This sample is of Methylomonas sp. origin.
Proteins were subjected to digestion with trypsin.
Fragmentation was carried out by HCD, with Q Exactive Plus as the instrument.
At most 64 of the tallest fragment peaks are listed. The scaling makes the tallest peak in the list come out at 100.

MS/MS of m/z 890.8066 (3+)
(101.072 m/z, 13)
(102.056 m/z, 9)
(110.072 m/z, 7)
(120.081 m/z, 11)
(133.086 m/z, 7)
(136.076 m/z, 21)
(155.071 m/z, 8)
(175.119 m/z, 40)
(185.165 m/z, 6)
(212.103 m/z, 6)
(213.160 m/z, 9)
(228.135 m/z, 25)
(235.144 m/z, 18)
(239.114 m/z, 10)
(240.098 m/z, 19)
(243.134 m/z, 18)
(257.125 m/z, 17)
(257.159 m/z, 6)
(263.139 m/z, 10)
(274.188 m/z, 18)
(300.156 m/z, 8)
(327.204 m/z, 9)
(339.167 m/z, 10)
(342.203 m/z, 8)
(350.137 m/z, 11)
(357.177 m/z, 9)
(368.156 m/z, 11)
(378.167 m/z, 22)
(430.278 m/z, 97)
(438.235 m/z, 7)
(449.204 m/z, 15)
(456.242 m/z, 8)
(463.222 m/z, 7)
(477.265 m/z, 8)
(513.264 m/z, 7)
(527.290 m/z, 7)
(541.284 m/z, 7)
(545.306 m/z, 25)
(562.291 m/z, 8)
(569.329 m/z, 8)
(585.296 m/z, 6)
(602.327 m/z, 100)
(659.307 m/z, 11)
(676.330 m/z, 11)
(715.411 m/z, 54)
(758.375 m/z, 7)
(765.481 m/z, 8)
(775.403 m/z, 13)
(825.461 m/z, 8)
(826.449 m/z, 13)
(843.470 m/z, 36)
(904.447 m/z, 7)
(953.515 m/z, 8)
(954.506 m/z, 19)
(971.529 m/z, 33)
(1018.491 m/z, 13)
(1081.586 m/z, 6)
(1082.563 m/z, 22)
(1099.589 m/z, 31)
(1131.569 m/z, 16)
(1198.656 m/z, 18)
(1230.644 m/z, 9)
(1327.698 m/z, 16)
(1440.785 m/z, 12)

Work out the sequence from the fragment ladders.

Charge 3+ and m/z 890.8066 put the neutral mass of the precursor at 2669.398 Da.

In the y series, reading runs from the C-terminus and begins at water plus a proton (19.018):
y1 175.119: +156.101 = R
y2 274.188: +99.069 = V
y(n) 430.278: +156.090 = a gap consistent with R, or G + V
y(n) 545.306: +115.028 = D
y(n) 602.327: +57.021 = G
y(n) 715.411: +113.084 = L/I
y(n) 843.470: +128.059 = Q
y(n) 971.529: +128.059 = Q
y(n) 1099.589: +128.060 = Q
y(n) 1198.656: +99.067 = V
y(n) 1327.698: +129.042 = E
y(n) 1440.785: +113.087 = L/I
Between the last y ion and the whole peptide (MH+): 1229.62 = residues left unassigned

Here is the b series, read from the N-terminus and starting from a proton (1.007):
b2 263.139: +262.132 = a gap consistent with V + Y
b3 378.167: +115.028 = D
b4 449.204: +71.037 = A
b5 562.291: +113.087 = L/I
b6 676.330: +114.039 = N
b7 775.403: +99.073 = V
b8 904.447: +129.044 = E
b(n) 1018.491: +114.044 = tentatively N, or G + G
b(n) 1131.569: +113.078 = L/I
b(n) 1230.644: +99.075 = V

That gives [262.132]DALNVE[114.044]LVLEVQQQLGD[156.090]VR; these steps do not settle the rest. I and L are not distinguished.

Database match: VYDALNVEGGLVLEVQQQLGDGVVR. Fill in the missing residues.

VY accounts for the 262.132 gap (calc. 262.132).
GG accounts for the 114.044 gap (calc. 114.043).
GV accounts for the 156.090 gap (calc. 156.090).
Peptide mass: 2669.402 Da (calculated).

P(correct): 0.99
Marked peaks:
m/z 175.119: y1
m/z 274.188: y2
m/z 430.278: y4
m/z 545.306: y5
m/z 602.327: y6
m/z 715.411: y7
m/z 843.470: y8
m/z 971.529: y9
m/z 1099.589: y10
m/z 1198.656: y11
m/z 1327.698: y12
m/z 1440.785: y13
m/z 263.139: b2
m/z 378.167: b3
m/z 449.204: b4
m/z 562.291: b5
m/z 676.330: b6
m/z 775.403: b7
m/z 904.447: b8
m/z 1018.491: b10
m/z 1131.569: b11
m/z 1230.644: b12
m/z 257.159: y2-NH3
m/z 527.290: y5-H2O
m/z 585.296: y6-NH3
m/z 825.461: y8-H2O
m/z 826.449: y8-NH3
m/z 953.515: y9-H2O
m/z 954.506: y9-NH3
m/z 477.265: y9-H2O²⁺
m/z 1081.586: y10-H2O
m/z 1082.563: y10-NH3
m/z 659.307: b6-NH3
m/z 758.375: b7-NH3
m/z 235.144: a2
m/z 185.165: int(LV-CO)
m/z 213.160: int(LV)
m/z 228.135: int(LN)
m/z 243.134: int(LE)
m/z 257.125: int(QQ)
m/z 300.156: int(DAL)
m/z 327.204: int(LNV)
m/z 339.167: int(EVQ-H2O)
m/z 342.203: int(VLE)
m/z 350.137: int(YDA)
m/z 357.177: int(EVQ)
m/z 456.242: int(LNVE)
m/z 463.222: int(YDAL)
m/z 101.072: Imm-Q
m/z 102.056: Imm-E
m/z 136.076: Imm-Y